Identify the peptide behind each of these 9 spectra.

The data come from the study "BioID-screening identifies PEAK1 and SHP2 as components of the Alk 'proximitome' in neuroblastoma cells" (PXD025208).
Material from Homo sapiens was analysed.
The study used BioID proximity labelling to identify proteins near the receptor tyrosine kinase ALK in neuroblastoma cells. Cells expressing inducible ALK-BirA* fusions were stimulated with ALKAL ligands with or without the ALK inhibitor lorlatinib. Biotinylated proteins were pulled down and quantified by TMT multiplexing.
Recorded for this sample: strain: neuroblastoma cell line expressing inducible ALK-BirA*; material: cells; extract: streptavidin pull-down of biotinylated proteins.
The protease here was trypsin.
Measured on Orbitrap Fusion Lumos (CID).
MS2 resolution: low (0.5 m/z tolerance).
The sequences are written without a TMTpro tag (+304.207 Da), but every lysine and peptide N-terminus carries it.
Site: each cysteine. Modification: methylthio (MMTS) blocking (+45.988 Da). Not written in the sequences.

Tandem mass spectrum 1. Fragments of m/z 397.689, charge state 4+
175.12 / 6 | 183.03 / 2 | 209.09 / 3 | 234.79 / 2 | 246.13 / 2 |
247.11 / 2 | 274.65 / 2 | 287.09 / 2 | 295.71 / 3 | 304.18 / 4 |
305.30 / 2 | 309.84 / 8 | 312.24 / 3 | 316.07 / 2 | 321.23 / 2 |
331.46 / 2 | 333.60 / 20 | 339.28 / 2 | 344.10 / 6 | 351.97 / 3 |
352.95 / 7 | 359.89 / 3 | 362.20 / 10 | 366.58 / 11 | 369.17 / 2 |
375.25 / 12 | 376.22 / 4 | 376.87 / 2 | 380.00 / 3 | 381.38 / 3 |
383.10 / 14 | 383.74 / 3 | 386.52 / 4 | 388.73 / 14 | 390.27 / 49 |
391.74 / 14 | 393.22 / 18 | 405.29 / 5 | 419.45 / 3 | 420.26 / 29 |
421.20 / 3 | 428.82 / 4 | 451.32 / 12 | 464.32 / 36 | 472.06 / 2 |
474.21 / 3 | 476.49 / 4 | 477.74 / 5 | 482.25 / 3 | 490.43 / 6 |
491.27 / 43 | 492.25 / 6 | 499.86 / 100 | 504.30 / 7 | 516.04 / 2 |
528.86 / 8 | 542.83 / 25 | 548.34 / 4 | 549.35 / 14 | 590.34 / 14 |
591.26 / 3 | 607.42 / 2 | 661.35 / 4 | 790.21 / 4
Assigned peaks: 175.12 = y1 +R, 304.18 = y2 +E, 375.25 = y3 +A, 504.30 = y4 +E, 321.23 = y5^2 +H, 790.21 = y6 +C, 464.32 = y7^2 +H, 309.84 = y7^3, 499.86 = y8^2 +A, 333.60 = y8^3, 549.35 = y9^2 +V, 366.58 = y9^3, 390.27 = y10^3 +A, 420.26 = b1 +D, 491.27 = b2 +A, 590.34 = b3 +V, 661.35 = b4 +A, 542.83 = b7^2 +HCH, 362.20 = b7^3, 393.22 = precursor-18^4, 376.22 = y3+i, 421.20 = b1+i, 492.25 = b2+i, 591.26 = b3+i
Shortlist: {"DAVAHCHEAER": "99%"}
Matched intensity: 72%

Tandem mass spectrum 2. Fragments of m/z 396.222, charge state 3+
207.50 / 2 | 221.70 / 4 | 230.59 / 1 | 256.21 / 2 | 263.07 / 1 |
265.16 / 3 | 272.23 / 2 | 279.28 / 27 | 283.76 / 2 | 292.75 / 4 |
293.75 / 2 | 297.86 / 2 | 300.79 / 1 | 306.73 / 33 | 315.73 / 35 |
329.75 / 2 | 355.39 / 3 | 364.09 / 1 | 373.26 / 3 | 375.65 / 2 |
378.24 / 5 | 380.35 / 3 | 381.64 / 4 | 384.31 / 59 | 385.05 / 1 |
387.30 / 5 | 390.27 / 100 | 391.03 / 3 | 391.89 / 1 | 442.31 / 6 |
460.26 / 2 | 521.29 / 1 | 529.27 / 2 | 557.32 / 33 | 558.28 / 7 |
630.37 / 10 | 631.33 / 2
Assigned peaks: 460.26 = y4, 557.32 = y5 +P, 279.28 = y5^2, 329.75 = y6^2 +T, 442.31 = b1 +H, 265.16 = b2^2 +S, 630.37 = b3 +T, 315.73 = b3^2, 390.27 = precursor-18^3, 558.28 = y5+i, 631.33 = b3+i
Shortlist: {"HSTPSPTR": "98%"}
Matched intensity: 60%

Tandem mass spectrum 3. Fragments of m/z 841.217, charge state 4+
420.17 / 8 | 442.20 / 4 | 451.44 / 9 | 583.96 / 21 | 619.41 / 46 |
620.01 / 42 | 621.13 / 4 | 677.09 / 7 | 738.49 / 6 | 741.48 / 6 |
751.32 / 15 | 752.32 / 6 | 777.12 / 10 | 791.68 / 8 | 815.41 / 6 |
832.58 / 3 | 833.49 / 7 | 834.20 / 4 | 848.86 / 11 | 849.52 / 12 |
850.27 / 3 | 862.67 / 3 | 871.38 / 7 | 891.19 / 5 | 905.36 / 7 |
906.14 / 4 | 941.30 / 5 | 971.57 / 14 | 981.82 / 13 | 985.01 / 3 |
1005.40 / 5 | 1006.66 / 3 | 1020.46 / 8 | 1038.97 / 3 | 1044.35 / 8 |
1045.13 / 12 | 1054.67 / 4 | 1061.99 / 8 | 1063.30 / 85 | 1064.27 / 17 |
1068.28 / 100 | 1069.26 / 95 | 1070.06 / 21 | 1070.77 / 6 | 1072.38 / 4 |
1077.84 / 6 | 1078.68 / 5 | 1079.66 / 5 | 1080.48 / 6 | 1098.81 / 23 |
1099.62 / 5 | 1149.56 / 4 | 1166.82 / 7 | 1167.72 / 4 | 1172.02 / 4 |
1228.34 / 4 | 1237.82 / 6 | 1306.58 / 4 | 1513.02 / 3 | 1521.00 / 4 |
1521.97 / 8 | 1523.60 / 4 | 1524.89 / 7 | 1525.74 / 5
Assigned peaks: 451.44 = y1 +K, 1166.82 = y4 +PWK, 583.96 = y4^2, 1237.82 = y5 +A, 619.41 = y5^2, 741.48 = y7^2 +ED, 777.12 = y8^2 +A, 833.49 = y9^2 +L, 891.19 = y10^2 +D, 981.82 = y18^3, 420.17 = b1 +D, 751.32 = b4 +AEM, 1020.46 = b7 +PAT, 1149.56 = b8 +E, 791.68 = b9^2 +K, 848.86 = b10^2 +D, 905.36 = b11^2 +L, 1005.40 = b13^2 +AE, 1063.30 = b14^2 +D, 971.57 = b18^3, 752.32 = b4+i, 1167.72 = y4+i
Shortlist: {"DAEMPATEKDLAEDAPWKK": "99%"}
Matched intensity: 39%

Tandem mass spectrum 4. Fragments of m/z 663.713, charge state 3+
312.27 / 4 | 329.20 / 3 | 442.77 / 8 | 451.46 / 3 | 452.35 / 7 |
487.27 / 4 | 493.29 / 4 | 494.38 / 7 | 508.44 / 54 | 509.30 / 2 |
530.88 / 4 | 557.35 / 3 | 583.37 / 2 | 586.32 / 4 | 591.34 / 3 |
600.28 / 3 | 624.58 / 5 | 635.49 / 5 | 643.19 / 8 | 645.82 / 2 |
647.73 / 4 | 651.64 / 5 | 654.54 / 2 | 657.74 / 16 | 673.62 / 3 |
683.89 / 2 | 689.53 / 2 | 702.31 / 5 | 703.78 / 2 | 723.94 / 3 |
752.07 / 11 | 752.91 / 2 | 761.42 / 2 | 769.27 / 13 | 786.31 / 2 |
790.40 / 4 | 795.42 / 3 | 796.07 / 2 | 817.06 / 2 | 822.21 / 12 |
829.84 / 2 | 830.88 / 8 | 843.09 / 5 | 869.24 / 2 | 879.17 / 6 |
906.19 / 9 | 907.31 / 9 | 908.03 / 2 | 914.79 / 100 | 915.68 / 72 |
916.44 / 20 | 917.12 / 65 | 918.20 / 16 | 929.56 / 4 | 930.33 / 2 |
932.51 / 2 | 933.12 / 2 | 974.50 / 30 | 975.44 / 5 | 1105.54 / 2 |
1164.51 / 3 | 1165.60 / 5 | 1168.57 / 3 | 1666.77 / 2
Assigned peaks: 329.20 = y3 +PGR, 487.27 = y5 +SA, 586.32 = y6 +V, 790.40 = y8 +FG, 974.50 = y10 +PS, 1105.54 = y11 +M, 769.27 = y12^2 +K, 452.35 = b1 +F, 442.77 = b2^2 +K, 508.44 = b3^2 +M, 702.31 = b7^2, 752.07 = b8^2 +V, 795.42 = b9^2 +S, 830.88 = b10^2 +A, 908.03 = b12^2 +PG, 822.21 = b10-18^2, 657.74 = precursor-18^3, 975.44 = y10+i
Shortlist: {"FKMPSFGVSAPGR": "99%"}
Matched intensity: 31%

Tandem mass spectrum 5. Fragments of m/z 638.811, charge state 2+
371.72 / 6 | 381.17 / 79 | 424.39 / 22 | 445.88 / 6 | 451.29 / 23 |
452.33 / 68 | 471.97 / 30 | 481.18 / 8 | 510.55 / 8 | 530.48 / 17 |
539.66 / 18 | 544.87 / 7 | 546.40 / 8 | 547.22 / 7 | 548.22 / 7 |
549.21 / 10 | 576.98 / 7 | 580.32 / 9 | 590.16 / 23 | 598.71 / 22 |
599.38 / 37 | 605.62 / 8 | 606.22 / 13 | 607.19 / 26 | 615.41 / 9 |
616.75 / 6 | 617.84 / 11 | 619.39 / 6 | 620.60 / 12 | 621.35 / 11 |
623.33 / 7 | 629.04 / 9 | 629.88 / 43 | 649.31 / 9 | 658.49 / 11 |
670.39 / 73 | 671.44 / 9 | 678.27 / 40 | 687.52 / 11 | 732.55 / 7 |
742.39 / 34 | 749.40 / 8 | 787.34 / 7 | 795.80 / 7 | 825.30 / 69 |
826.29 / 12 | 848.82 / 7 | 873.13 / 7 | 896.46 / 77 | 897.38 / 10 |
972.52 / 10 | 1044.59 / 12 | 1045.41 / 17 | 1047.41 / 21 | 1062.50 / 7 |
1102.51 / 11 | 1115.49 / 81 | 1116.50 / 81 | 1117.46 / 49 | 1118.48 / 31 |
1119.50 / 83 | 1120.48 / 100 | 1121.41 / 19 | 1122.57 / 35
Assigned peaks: 381.17 = y3 +CGR, 607.19 = y5 +PE, 678.27 = y6 +A, 825.30 = y7 +F, 452.33 = b1 +F, 599.38 = b2 +F, 670.39 = b3 +A, 896.46 = b5 +PE, 1045.41 = b6 +C, 1102.51 = b7 +G, 590.16 = y5-17, 749.40 = b4-18, 424.39 = a1, 629.88 = precursor-18^2, 671.44 = b3+i, 826.29 = y7+i, 897.38 = b5+i
Shortlist: {"FFAPECGR": "99%"}
Matched intensity: 41%

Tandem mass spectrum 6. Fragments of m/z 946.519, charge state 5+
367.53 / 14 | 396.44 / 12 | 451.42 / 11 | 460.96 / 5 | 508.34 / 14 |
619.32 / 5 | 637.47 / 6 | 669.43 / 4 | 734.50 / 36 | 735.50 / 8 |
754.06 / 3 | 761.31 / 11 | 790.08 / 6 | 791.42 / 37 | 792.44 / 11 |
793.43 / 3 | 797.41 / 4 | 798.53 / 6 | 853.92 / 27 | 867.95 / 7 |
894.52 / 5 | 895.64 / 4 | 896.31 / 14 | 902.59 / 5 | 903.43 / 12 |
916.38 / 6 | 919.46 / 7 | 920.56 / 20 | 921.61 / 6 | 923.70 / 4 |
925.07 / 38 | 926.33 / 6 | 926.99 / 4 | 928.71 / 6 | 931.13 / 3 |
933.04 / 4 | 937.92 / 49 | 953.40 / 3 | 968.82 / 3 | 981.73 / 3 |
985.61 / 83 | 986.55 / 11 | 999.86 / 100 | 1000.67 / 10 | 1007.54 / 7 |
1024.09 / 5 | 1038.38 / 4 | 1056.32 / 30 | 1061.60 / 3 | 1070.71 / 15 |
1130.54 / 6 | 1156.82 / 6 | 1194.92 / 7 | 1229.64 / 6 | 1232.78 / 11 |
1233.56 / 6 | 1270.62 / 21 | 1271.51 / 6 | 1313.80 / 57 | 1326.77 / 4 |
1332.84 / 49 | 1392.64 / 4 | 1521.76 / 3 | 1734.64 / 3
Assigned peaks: 451.42 = y1 +K, 508.34 = y2 +G, 637.47 = y3 +E, 734.50 = y4 +P, 791.42 = y5 +G, 396.44 = y5^2, 920.56 = y6 +E, 460.96 = y6^2, 919.46 = b6, 981.73 = b13^2, 1734.64 = b25^2, 1232.78 = b27^3 +ID, 1270.62 = b28^3 +I, 1313.80 = b29^3 +E, 1332.84 = b30^3 +G, 903.43 = y6-17, 735.50 = y4+i, 792.44 = y5+i, 921.61 = y6+i
Shortlist: {"GEVDVDVPKLEGDLKGPHVDVSGPDIDIEGPEGK": "90%"}
Matched intensity: 37%

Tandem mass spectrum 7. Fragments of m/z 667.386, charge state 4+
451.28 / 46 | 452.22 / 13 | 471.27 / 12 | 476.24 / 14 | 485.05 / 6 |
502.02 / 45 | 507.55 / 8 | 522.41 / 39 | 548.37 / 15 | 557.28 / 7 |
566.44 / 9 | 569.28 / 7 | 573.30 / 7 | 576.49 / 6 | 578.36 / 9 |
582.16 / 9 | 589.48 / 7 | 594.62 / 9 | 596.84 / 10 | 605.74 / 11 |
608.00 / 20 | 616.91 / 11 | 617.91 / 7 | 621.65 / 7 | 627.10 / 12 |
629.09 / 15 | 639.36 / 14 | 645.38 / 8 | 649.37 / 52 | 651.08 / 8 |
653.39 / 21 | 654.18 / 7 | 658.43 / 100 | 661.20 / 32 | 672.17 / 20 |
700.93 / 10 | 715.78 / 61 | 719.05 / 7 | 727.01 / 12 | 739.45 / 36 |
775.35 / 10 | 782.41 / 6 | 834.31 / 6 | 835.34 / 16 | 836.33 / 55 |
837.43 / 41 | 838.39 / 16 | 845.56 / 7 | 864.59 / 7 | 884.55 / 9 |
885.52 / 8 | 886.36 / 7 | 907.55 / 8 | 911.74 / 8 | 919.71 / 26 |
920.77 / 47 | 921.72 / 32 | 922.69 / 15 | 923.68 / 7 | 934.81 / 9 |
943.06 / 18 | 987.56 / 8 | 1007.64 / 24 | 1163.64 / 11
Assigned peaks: 451.28 = y1 +K, 522.41 = y2 +A, 653.39 = y3 +M, 782.41 = y4 +E, 1163.64 = y7 +YFA, 582.16 = y7^2, 502.02 = b8^3, 834.31 = b9^2 +Y, 907.55 = b10^2 +F, 943.06 = b11^2 +A, 1007.64 = b12^2 +E, 672.17 = b12^3, 715.78 = b13^3 +M, 573.30 = y7-18^2, 452.22 = y1+i
Shortlist: {"VPTKRPTDYFAEMAK": "95%"}
Matched intensity: 29%

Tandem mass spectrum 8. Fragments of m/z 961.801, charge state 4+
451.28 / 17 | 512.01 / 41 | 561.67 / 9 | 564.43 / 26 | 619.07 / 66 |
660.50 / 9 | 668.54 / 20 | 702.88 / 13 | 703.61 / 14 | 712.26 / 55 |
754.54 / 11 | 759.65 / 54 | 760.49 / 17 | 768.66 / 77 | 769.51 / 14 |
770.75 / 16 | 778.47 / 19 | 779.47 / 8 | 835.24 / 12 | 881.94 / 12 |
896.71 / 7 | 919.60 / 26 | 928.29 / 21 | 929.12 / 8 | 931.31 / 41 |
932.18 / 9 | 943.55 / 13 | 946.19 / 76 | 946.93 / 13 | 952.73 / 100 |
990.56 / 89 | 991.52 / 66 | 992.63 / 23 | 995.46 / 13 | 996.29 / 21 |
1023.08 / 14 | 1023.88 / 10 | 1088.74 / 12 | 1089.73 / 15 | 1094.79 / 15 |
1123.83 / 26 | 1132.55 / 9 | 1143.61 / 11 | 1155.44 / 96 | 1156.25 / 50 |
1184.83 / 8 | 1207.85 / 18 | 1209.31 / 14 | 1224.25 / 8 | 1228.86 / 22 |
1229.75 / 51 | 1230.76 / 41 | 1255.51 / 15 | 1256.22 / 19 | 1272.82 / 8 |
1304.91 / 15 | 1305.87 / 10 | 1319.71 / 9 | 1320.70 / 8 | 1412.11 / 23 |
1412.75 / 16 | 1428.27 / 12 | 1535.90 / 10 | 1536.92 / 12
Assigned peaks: 451.28 = y1 +K, 564.43 = y2 +I, 778.47 = y4 +VD, 990.56 = y6 +PD, 1089.73 = y7 +V, 835.24 = y9^2 +M(ox)K, 928.29 = y11^2 +GE, 1155.44 = y15^2, 770.75 = y15^3, 1255.51 = y17^2 +SL, 1304.91 = y18^2 +V, 1412.11 = y20^2 +VD, 512.01 = b4^2, 561.67 = b5^2 +V, 619.07 = b6^2 +D, 668.54 = b7^2 +V, 712.26 = b8^2 +S, 1535.90 = b9 +L, 768.66 = b9^2, 931.31 = b12^2 +PEV, 995.46 = b13^2 +E, 1088.74 = b15^2 +GE, 1428.27 = b18^2 +M(ox)KV, 1023.08 = b20^3 +PD, 779.47 = y4+i, 991.52 = y6+i
Shortlist: {"LKGDVDVSLPEVEGEM(ox)KVPDVDIK": "99%"}
Matched intensity: 50%

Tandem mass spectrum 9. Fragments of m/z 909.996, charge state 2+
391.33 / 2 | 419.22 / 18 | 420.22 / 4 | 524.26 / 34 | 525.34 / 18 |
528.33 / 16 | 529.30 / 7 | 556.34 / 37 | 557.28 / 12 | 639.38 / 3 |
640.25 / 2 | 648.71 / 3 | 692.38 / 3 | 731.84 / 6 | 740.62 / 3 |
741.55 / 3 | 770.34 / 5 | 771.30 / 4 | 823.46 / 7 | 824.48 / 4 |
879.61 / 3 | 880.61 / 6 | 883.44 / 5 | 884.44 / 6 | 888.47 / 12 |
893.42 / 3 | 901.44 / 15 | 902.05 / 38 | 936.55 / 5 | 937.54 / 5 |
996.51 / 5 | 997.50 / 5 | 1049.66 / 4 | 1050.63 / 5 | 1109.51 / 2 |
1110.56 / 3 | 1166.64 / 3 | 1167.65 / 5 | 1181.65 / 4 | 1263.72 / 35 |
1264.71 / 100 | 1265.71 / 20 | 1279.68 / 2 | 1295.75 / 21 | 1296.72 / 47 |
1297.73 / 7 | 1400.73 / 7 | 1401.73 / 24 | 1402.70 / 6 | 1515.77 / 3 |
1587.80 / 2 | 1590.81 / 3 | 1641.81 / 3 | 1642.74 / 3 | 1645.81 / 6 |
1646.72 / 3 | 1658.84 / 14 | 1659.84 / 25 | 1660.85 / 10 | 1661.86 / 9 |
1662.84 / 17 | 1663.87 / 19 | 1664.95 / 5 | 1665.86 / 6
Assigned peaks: 524.26 = y4, 639.38 = y5 +D, 770.34 = y6 +M, 883.44 = y7 +L, 996.51 = y8 +L, 1109.51 = y9 +L, 1166.64 = y10 +G, 1263.72 = y11 +P, 1400.73 = y12 +H, 419.22 = b1 +N, 556.34 = b2 +H, 823.46 = b5 +PGL, 936.55 = b6 +L, 1049.66 = b7 +L, 1295.75 = b9 +MD, 692.38 = b4-18, 391.33 = a1, 528.33 = a2, 420.22 = b1+i, 557.28 = b2+i, 824.48 = b5+i
Shortlist: {"NHPGLLLMDTTFR": "99%"}
Matched intensity: 33%